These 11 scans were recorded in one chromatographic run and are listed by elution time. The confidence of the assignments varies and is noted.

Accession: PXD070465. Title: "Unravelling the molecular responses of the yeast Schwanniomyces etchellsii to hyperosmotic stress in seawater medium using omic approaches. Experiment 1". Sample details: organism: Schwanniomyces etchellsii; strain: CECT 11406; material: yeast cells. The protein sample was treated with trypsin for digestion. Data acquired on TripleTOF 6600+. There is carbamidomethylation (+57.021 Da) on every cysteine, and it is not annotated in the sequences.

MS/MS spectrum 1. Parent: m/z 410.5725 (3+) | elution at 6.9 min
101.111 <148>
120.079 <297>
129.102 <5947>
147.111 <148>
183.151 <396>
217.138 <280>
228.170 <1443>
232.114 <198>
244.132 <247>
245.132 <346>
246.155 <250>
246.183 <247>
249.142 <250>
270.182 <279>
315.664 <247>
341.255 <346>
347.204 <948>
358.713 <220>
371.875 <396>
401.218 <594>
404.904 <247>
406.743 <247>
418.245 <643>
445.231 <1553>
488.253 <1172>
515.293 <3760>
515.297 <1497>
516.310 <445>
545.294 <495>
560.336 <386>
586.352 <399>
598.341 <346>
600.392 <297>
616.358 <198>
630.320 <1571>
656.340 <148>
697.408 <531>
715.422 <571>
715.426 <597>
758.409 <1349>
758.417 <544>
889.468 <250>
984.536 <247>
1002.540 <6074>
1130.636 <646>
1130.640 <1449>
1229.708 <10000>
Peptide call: VKIMKDPATAR
Probability: 99%
Chemical formula: C53H96N16O15S
Mass error: -0.4 ppm
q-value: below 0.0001
Marked peaks:
101.111 <148> (unassigned)
120.079 <297> (unassigned)
129.102 <5947> (unassigned)
147.111 <148> (unassigned)
183.151 <396> (unassigned)
217.138 <280> (internal IM-CO)
228.170 <1443> (b(2))
232.114 <198> (unassigned)
244.132 <247> (unassigned)
245.132 <346> (internal IM)
246.155 <250> (y(2))
246.183 <247> (unassigned)
249.142 <250> (y(5)-H2O++)
270.182 <279> (unassigned)
315.664 <247> (y(6)++)
341.255 <346> (b(3))
347.204 <948> (y(3))
358.713 <220> (unassigned)
371.875 <396> (unassigned)
401.218 <594> (y(4)-NH3)
404.904 <247> (parent-NH3+++)
406.743 <247> (b(7)++)
418.245 <643> (y(4))
445.231 <1553> (y(8)++)
488.253 <1172> (internal IMKD)
515.293 <3760> (y(5))
515.297 <1497> (unassigned)
516.310 <445> (unassigned)
545.294 <495> (unassigned)
560.336 <386> (unassigned)
586.352 <399> (unassigned)
598.341 <346> (unassigned)
600.392 <297> (b(5))
616.358 <198> (unassigned)
630.320 <1571> (y(6))
656.340 <148> (unassigned)
697.408 <531> (b(6)-H2O)
715.422 <571> (b(6))
715.426 <597> (unassigned)
758.409 <1349> (unassigned)
758.417 <544> (y(7))
889.468 <250> (y(8))
984.536 <247> (unassigned)
1002.540 <6074> (y(9))
1130.636 <646> (y(10))
1130.640 <1449> (unassigned)
1229.708 <10000> (parent)

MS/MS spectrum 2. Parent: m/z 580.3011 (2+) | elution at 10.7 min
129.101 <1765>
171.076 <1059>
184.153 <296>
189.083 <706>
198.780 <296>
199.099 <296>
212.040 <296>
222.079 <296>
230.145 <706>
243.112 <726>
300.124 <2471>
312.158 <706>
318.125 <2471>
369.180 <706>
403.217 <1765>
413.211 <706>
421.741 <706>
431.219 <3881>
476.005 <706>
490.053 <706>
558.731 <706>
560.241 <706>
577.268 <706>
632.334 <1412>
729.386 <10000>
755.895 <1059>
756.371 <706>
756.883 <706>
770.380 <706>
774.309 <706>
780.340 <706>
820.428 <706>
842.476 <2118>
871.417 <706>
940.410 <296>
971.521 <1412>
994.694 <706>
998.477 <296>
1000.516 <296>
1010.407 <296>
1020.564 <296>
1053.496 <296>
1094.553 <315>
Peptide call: TSELPSSSPVR
Probability: 90%
Chemical formula: C48H82N14O19
Mass error: -0.4 ppm
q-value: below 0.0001
Marked peaks:
129.101 <1765> (unassigned)
171.076 <1059> (b(2)-H2O)
184.153 <296> (unassigned)
189.083 <706> (b(2))
198.780 <296> (unassigned)
199.099 <296> (unassigned)
212.040 <296> (unassigned)
222.079 <296> (unassigned)
230.145 <706> (unassigned)
243.112 <726> (unassigned)
300.124 <2471> (b(3)-H2O)
312.158 <706> (unassigned)
318.125 <2471> (b(3))
369.180 <706> (unassigned)
403.217 <1765> (a(4))
413.211 <706> (b(4)-H2O)
421.741 <706> (y(8)++)
431.219 <3881> (b(4))
476.005 <706> (unassigned)
490.053 <706> (unassigned)
558.731 <706> (unassigned)
560.241 <706> (unassigned)
577.268 <706> (unassigned)
632.334 <1412> (y(6))
729.386 <10000> (y(7))
755.895 <1059> (unassigned)
756.371 <706> (unassigned)
756.883 <706> (unassigned)
770.380 <706> (unassigned)
774.309 <706> (unassigned)
780.340 <706> (unassigned)
820.428 <706> (unassigned)
842.476 <2118> (y(8))
871.417 <706> (unassigned)
940.410 <296> (unassigned)
971.521 <1412> (y(9))
994.694 <706> (unassigned)
998.477 <296> (unassigned)
1000.516 <296> (unassigned)
1010.407 <296> (unassigned)
1020.564 <296> (unassigned)
1053.496 <296> (unassigned)
1094.553 <315> (unassigned)

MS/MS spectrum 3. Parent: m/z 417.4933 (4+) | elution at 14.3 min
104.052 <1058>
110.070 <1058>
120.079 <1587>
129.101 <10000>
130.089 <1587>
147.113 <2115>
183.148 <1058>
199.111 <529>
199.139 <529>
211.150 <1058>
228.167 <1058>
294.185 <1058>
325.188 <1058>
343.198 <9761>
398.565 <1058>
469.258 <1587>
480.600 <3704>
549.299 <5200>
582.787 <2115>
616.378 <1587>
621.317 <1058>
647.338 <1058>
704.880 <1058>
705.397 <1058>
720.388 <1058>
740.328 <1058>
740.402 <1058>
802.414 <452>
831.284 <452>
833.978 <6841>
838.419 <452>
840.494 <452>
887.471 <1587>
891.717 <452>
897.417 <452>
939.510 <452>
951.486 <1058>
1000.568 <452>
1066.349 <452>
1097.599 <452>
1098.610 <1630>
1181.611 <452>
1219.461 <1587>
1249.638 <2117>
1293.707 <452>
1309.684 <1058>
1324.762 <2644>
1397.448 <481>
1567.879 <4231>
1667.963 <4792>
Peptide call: VKDVKPLFEHDVIK
Probability: 99%
Chemical formula: C78H127N19O21
Mass error: -0.8 ppm
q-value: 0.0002
Marked peaks:
104.052 <1058> (unassigned)
110.070 <1058> (imm(H))
120.079 <1587> (imm(F))
129.101 <10000> (y(1)-H2O)
130.089 <1587> (unassigned)
147.113 <2115> (y(1))
183.148 <1058> (unassigned)
199.111 <529> (unassigned)
199.139 <529> (unassigned)
211.150 <1058> (unassigned)
228.167 <1058> (b(2))
294.185 <1058> (unassigned)
325.188 <1058> (b(3)-H2O)
343.198 <9761> (b(3))
398.565 <1058> (b(10)+++)
469.258 <1587> (unassigned)
480.600 <3704> (y(12)+++)
549.299 <5200> (y(9)++)
582.787 <2115> (unassigned)
616.378 <1587> (unassigned)
621.317 <1058> (unassigned)
647.338 <1058> (unassigned)
704.880 <1058> (unassigned)
705.397 <1058> (unassigned)
720.388 <1058> (y(12)++)
740.328 <1058> (unassigned)
740.402 <1058> (y(6))
802.414 <452> (unassigned)
831.284 <452> (unassigned)
833.978 <6841> (parent++)
838.419 <452> (unassigned)
840.494 <452> (unassigned)
887.471 <1587> (y(7))
891.717 <452> (unassigned)
897.417 <452> (unassigned)
939.510 <452> (unassigned)
951.486 <1058> (unassigned)
1000.568 <452> (unassigned)
1066.349 <452> (unassigned)
1097.599 <452> (y(9))
1098.610 <1630> (unassigned)
1181.611 <452> (unassigned)
1219.461 <1587> (unassigned)
1249.638 <2117> (unassigned)
1293.707 <452> (unassigned)
1309.684 <1058> (unassigned)
1324.762 <2644> (y(11))
1397.448 <481> (unassigned)
1567.879 <4231> (y(13))
1667.963 <4792> (unassigned)

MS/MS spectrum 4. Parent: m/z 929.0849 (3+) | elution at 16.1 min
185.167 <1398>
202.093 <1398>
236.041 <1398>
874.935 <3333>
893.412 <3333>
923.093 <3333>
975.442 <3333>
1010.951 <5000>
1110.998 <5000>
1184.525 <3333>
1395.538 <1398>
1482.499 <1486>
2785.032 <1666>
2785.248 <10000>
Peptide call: SNTDFSIAKPSLEEDGEDDESSEKR
Probability: 60%
Marked peaks:
185.167 <1398> (unassigned)
202.093 <1398> (unassigned)
236.041 <1398> (unassigned)
874.935 <3333> (unassigned)
893.412 <3333> (unassigned)
923.093 <3333> (parent-H2O+++)
975.442 <3333> (y(17)++)
1010.951 <5000> (y(18)++)
1110.998 <5000> (y(20)++)
1184.525 <3333> (y(21)++)
1395.538 <1398> (y(12))
1482.499 <1486> (unassigned)
2785.032 <1666> (unassigned)
2785.248 <10000> (unassigned)

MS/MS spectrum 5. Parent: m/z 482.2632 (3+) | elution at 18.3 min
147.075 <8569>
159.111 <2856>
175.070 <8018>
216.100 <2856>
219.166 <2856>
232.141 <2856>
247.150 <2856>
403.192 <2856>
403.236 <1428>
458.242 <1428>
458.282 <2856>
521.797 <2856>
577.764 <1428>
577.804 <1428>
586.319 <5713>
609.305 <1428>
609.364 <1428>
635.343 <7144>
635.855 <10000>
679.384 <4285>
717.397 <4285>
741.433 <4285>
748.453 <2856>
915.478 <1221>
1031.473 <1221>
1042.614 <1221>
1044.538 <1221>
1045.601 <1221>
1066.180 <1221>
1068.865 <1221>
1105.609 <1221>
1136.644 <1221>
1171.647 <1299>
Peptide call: SSVEQQLEQLRK
Probability: 90%
Chemical formula: C60H105N19O22
Mass error: -0.3 ppm
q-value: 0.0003
Marked peaks:
147.075 <8569> (a(2))
159.111 <2856> (unassigned)
175.070 <8018> (b(2))
216.100 <2856> (unassigned)
219.166 <2856> (unassigned)
232.141 <2856> (unassigned)
247.150 <2856> (unassigned)
403.192 <2856> (unassigned)
403.236 <1428> (unassigned)
458.242 <1428> (unassigned)
458.282 <2856> (unassigned)
521.797 <2856> (y(8)++)
577.764 <1428> (unassigned)
577.804 <1428> (y(9)-NH3++)
586.319 <5713> (y(9)++)
609.305 <1428> (unassigned)
609.364 <1428> (unassigned)
635.343 <7144> (unassigned)
635.855 <10000> (y(10)++)
679.384 <4285> (y(11)++)
717.397 <4285> (unassigned)
741.433 <4285> (unassigned)
748.453 <2856> (unassigned)
915.478 <1221> (unassigned)
1031.473 <1221> (unassigned)
1042.614 <1221> (y(8))
1044.538 <1221> (unassigned)
1045.601 <1221> (unassigned)
1066.180 <1221> (unassigned)
1068.865 <1221> (unassigned)
1105.609 <1221> (unassigned)
1136.644 <1221> (unassigned)
1171.647 <1299> (y(9))

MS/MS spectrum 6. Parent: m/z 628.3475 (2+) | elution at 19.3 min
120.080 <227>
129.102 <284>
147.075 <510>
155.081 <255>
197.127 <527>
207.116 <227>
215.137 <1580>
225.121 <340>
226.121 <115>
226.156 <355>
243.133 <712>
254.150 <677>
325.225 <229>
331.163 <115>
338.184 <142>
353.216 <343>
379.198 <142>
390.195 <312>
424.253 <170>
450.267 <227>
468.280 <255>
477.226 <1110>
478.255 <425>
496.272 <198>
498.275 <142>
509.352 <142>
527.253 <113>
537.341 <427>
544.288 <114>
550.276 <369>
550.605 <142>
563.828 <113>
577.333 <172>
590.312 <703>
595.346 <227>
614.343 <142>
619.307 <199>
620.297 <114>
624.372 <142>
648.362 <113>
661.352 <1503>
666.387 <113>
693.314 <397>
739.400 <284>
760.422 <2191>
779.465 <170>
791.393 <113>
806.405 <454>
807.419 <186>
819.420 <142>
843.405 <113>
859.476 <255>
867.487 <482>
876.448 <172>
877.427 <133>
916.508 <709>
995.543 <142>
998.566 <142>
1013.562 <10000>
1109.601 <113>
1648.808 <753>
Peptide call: ELPGVVAISDKQ
Probability: 99%
Chemical formula: C55H94N14O19
Mass error: -1.2 ppm
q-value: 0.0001
Marked peaks:
120.080 <227> (unassigned)
129.102 <284> (unassigned)
147.075 <510> (y(1))
155.081 <255> (internal PG)
197.127 <527> (unassigned)
207.116 <227> (unassigned)
215.137 <1580> (a(2))
225.121 <340> (b(2)-H2O)
226.121 <115> (unassigned)
226.156 <355> (unassigned)
243.133 <712> (b(2))
254.150 <677> (internal PGV)
325.225 <229> (unassigned)
331.163 <115> (unassigned)
338.184 <142> (unassigned)
353.216 <343> (internal PGVV)
379.198 <142> (b(4)-H2O)
390.195 <312> (y(3))
424.253 <170> (internal PGVVA)
450.267 <227> (unassigned)
468.280 <255> (a(5))
477.226 <1110> (y(4))
478.255 <425> (unassigned)
496.272 <198> (b(5))
498.275 <142> (y(10)-H2O++)
509.352 <142> (unassigned)
527.253 <113> (unassigned)
537.341 <427> (internal PGVVAI)
544.288 <114> (unassigned)
550.276 <369> (unassigned)
550.605 <142> (unassigned)
563.828 <113> (y(11)++)
577.333 <172> (b(6)-H2O)
590.312 <703> (y(5))
595.346 <227> (b(6))
614.343 <142> (unassigned)
619.307 <199> (unassigned)
620.297 <114> (unassigned)
624.372 <142> (unassigned)
648.362 <113> (b(7)-H2O)
661.352 <1503> (y(6))
666.387 <113> (b(7))
693.314 <397> (unassigned)
739.400 <284> (unassigned)
760.422 <2191> (y(7))
779.465 <170> (b(8))
791.393 <113> (unassigned)
806.405 <454> (unassigned)
807.419 <186> (unassigned)
819.420 <142> (unassigned)
843.405 <113> (unassigned)
859.476 <255> (y(8))
867.487 <482> (unassigned)
876.448 <172> (unassigned)
877.427 <133> (unassigned)
916.508 <709> (y(9))
995.543 <142> (y(10)-H2O)
998.566 <142> (unassigned)
1013.562 <10000> (y(10))
1109.601 <113> (b(11))
1648.808 <753> (unassigned)

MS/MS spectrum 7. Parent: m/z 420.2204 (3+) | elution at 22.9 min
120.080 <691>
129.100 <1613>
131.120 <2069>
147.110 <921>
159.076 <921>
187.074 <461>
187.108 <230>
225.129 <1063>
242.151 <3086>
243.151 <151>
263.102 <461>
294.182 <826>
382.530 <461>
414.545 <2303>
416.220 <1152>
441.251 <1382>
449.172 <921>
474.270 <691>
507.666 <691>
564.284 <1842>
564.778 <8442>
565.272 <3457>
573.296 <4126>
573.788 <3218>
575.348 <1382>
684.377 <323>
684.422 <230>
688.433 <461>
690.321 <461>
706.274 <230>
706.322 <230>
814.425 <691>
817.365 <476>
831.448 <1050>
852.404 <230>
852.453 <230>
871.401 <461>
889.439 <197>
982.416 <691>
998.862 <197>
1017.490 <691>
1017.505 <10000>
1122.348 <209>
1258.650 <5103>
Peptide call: LQGEFDKFFK
Probability: 99%
Chemical formula: C61H87N13O16
Mass error: -0.0 ppm
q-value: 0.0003
Marked peaks:
120.080 <691> (imm(F))
129.100 <1613> (unassigned)
131.120 <2069> (unassigned)
147.110 <921> (y(1))
159.076 <921> (unassigned)
187.074 <461> (unassigned)
187.108 <230> (unassigned)
225.129 <1063> (unassigned)
242.151 <3086> (b(2))
243.151 <151> (unassigned)
263.102 <461> (internal FD)
294.182 <826> (y(2))
382.530 <461> (y(9)+++)
414.545 <2303> (parent-NH3+++)
416.220 <1152> (y(6)++)
441.251 <1382> (y(3))
449.172 <921> (internal GEFD)
474.270 <691> (unassigned)
507.666 <691> (unassigned)
564.284 <1842> (y(9)-H2O++)
564.778 <8442> (y(9)-NH3++)
565.272 <3457> (unassigned)
573.296 <4126> (y(9)++)
573.788 <3218> (unassigned)
575.348 <1382> (unassigned)
684.377 <323> (y(5))
684.422 <230> (unassigned)
688.433 <461> (unassigned)
690.321 <461> (b(6))
706.274 <230> (unassigned)
706.322 <230> (unassigned)
814.425 <691> (y(6)-NH3)
817.365 <476> (unassigned)
831.448 <1050> (y(6))
852.404 <230> (unassigned)
852.453 <230> (unassigned)
871.401 <461> (unassigned)
889.439 <197> (unassigned)
982.416 <691> (unassigned)
998.862 <197> (unassigned)
1017.490 <691> (unassigned)
1017.505 <10000> (y(8))
1122.348 <209> (unassigned)
1258.650 <5103> (parent)

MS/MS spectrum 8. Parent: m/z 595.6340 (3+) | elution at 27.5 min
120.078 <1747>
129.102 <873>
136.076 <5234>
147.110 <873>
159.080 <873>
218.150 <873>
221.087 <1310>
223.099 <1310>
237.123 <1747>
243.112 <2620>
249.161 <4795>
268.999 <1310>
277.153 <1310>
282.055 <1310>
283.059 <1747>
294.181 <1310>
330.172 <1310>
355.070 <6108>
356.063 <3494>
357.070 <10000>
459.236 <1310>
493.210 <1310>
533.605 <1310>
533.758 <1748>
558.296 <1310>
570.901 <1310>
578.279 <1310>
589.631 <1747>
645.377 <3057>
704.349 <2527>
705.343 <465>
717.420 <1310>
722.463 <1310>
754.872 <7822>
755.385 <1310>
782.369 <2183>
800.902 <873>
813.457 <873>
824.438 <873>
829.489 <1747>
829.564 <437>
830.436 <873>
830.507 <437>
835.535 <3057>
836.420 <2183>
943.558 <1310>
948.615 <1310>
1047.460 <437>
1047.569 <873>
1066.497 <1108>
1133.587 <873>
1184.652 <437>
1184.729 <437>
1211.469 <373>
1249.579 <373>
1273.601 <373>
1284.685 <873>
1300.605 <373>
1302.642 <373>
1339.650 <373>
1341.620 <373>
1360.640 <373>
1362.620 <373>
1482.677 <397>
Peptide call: LYTDLIHFSNDTFAK
Probability: 90%
Chemical formula: C83H121N19O25
Mass error: +1.2 ppm
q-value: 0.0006
Marked peaks:
120.078 <1747> (unassigned)
129.102 <873> (y(1)-H2O)
136.076 <5234> (imm(Y))
147.110 <873> (unassigned)
159.080 <873> (unassigned)
218.150 <873> (y(2))
221.087 <1310> (unassigned)
223.099 <1310> (unassigned)
237.123 <1747> (unassigned)
243.112 <2620> (unassigned)
249.161 <4795> (a(2))
268.999 <1310> (unassigned)
277.153 <1310> (b(2))
282.055 <1310> (unassigned)
283.059 <1747> (unassigned)
294.181 <1310> (unassigned)
330.172 <1310> (unassigned)
355.070 <6108> (unassigned)
356.063 <3494> (unassigned)
357.070 <10000> (unassigned)
459.236 <1310> (unassigned)
493.210 <1310> (unassigned)
533.605 <1310> (unassigned)
533.758 <1748> (unassigned)
558.296 <1310> (unassigned)
570.901 <1310> (unassigned)
578.279 <1310> (unassigned)
589.631 <1747> (parent-H2O+++)
645.377 <3057> (unassigned)
704.349 <2527> (y(12)++)
705.343 <465> (unassigned)
717.420 <1310> (unassigned)
722.463 <1310> (unassigned)
754.872 <7822> (y(13)++)
755.385 <1310> (unassigned)
782.369 <2183> (y(7))
800.902 <873> (unassigned)
813.457 <873> (unassigned)
824.438 <873> (unassigned)
829.489 <1747> (unassigned)
829.564 <437> (unassigned)
830.436 <873> (unassigned)
830.507 <437> (unassigned)
835.535 <3057> (unassigned)
836.420 <2183> (unassigned)
943.558 <1310> (unassigned)
948.615 <1310> (unassigned)
1047.460 <437> (unassigned)
1047.569 <873> (unassigned)
1066.497 <1108> (y(9))
1133.587 <873> (unassigned)
1184.652 <437> (unassigned)
1184.729 <437> (unassigned)
1211.469 <373> (unassigned)
1249.579 <373> (unassigned)
1273.601 <373> (unassigned)
1284.685 <873> (unassigned)
1300.605 <373> (unassigned)
1302.642 <373> (unassigned)
1339.650 <373> (unassigned)
1341.620 <373> (unassigned)
1360.640 <373> (unassigned)
1362.620 <373> (unassigned)
1482.677 <397> (unassigned)

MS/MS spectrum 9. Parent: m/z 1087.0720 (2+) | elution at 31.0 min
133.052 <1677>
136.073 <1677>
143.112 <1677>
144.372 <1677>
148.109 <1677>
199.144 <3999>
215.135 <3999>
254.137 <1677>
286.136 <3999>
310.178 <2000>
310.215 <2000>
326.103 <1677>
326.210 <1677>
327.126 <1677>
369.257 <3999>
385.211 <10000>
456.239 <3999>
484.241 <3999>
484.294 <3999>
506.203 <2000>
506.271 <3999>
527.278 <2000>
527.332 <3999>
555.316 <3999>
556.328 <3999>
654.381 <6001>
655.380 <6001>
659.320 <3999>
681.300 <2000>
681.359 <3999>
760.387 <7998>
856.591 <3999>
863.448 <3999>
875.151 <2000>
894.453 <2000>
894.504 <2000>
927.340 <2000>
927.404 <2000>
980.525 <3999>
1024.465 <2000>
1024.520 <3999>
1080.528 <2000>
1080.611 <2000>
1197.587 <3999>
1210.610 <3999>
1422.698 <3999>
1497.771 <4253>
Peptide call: ADVVVGLPQGVDEQLIETYK
Probability: 90%
Chemical formula: C97H157N23O33
Mass error: -0.9 ppm
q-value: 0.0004
Marked peaks:
133.052 <1677> (unassigned)
136.073 <1677> (imm(Y))
143.112 <1677> (unassigned)
144.372 <1677> (unassigned)
148.109 <1677> (unassigned)
199.144 <3999> (unassigned)
215.135 <3999> (unassigned)
254.137 <1677> (unassigned)
286.136 <3999> (b(3))
310.178 <2000> (y(2))
310.215 <2000> (unassigned)
326.103 <1677> (unassigned)
326.210 <1677> (unassigned)
327.126 <1677> (unassigned)
369.257 <3999> (unassigned)
385.211 <10000> (b(4))
456.239 <3999> (unassigned)
484.241 <3999> (unassigned)
484.294 <3999> (unassigned)
506.203 <2000> (unassigned)
506.271 <3999> (unassigned)
527.278 <2000> (unassigned)
527.332 <3999> (unassigned)
555.316 <3999> (unassigned)
556.328 <3999> (unassigned)
654.381 <6001> (b(7))
655.380 <6001> (unassigned)
659.320 <3999> (unassigned)
681.300 <2000> (unassigned)
681.359 <3999> (unassigned)
760.387 <7998> (y(13)++)
856.591 <3999> (unassigned)
863.448 <3999> (unassigned)
875.151 <2000> (unassigned)
894.453 <2000> (unassigned)
894.504 <2000> (y(7))
927.340 <2000> (unassigned)
927.404 <2000> (unassigned)
980.525 <3999> (unassigned)
1024.465 <2000> (unassigned)
1024.520 <3999> (unassigned)
1080.528 <2000> (unassigned)
1080.611 <2000> (unassigned)
1197.587 <3999> (unassigned)
1210.610 <3999> (unassigned)
1422.698 <3999> (y(12))
1497.771 <4253> (unassigned)

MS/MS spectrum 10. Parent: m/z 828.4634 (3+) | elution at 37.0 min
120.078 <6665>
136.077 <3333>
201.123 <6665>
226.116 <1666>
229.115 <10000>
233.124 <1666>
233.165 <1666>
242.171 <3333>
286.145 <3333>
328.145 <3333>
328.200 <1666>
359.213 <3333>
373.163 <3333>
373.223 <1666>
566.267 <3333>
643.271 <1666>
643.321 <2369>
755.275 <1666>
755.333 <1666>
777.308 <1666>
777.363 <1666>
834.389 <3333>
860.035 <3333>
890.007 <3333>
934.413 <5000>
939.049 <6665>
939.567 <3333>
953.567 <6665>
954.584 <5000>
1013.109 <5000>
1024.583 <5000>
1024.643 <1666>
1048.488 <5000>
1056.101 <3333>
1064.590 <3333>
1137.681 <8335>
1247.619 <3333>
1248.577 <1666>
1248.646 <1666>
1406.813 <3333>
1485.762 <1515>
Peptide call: DLGSSFGTVVNGLVLAPEEPLKLK
Probability: 90%
Chemical formula: C113H187N27O35
Mass error: +0.0 ppm
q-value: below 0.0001
Marked peaks:
120.078 <6665> (imm(F))
136.077 <3333> (unassigned)
201.123 <6665> (a(2))
226.116 <1666> (unassigned)
229.115 <10000> (b(2))
233.124 <1666> (unassigned)
233.165 <1666> (unassigned)
242.171 <3333> (unassigned)
286.145 <3333> (b(3))
328.145 <3333> (unassigned)
328.200 <1666> (unassigned)
359.213 <3333> (unassigned)
373.163 <3333> (b(4))
373.223 <1666> (unassigned)
566.267 <3333> (unassigned)
643.271 <1666> (unassigned)
643.321 <2369> (unassigned)
755.275 <1666> (unassigned)
755.333 <1666> (unassigned)
777.308 <1666> (unassigned)
777.363 <1666> (unassigned)
834.389 <3333> (unassigned)
860.035 <3333> (y(16)++)
890.007 <3333> (unassigned)
934.413 <5000> (unassigned)
939.049 <6665> (y(18)++)
939.567 <3333> (unassigned)
953.567 <6665> (y(8))
954.584 <5000> (unassigned)
1013.109 <5000> (unassigned)
1024.583 <5000> (y(9))
1024.643 <1666> (unassigned)
1048.488 <5000> (unassigned)
1056.101 <3333> (y(20)++)
1064.590 <3333> (unassigned)
1137.681 <8335> (y(10))
1247.619 <3333> (b(13))
1248.577 <1666> (unassigned)
1248.646 <1666> (unassigned)
1406.813 <3333> (unassigned)
1485.762 <1515> (unassigned)

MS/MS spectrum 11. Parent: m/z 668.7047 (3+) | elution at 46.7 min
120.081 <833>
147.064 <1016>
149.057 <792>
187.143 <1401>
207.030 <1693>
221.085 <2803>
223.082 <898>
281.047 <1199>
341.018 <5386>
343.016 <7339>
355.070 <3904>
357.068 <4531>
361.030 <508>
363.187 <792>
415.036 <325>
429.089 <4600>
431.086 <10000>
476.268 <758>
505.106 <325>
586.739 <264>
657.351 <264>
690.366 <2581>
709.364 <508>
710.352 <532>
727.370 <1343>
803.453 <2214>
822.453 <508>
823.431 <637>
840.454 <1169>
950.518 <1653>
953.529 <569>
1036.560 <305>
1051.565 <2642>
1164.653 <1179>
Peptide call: TINQAQAILTFLDVISEK
Probability: 85%
Next best: TINQAQAILTFIDVISEK - 5%
I/L variants: identical fragment masses.
Chemical formula: C90H150N22O29
Mass error: -0.8 ppm
Marked peaks for the leading candidate:
120.081 <833> (imm(F))
147.064 <1016> (unassigned)
149.057 <792> (unassigned)
187.143 <1401> (a(2))
207.030 <1693> (unassigned)
221.085 <2803> (unassigned)
223.082 <898> (unassigned)
281.047 <1199> (unassigned)
341.018 <5386> (unassigned)
343.016 <7339> (unassigned)
355.070 <3904> (unassigned)
357.068 <4531> (unassigned)
361.030 <508> (unassigned)
363.187 <792> (y(3))
415.036 <325> (unassigned)
429.089 <4600> (unassigned)
431.086 <10000> (unassigned)
476.268 <758> (y(4))
505.106 <325> (unassigned)
586.739 <264> (unassigned)
657.351 <264> (unassigned)
690.366 <2581> (y(6))
709.364 <508> (b(7)-H2O)
710.352 <532> (b(7)-NH3)
727.370 <1343> (b(7))
803.453 <2214> (y(7))
822.453 <508> (b(8)-H2O)
823.431 <637> (b(8)-NH3)
840.454 <1169> (b(8))
950.518 <1653> (y(8))
953.529 <569> (b(9))
1036.560 <305> (b(10)-H2O)
1051.565 <2642> (y(9))
1164.653 <1179> (y(10))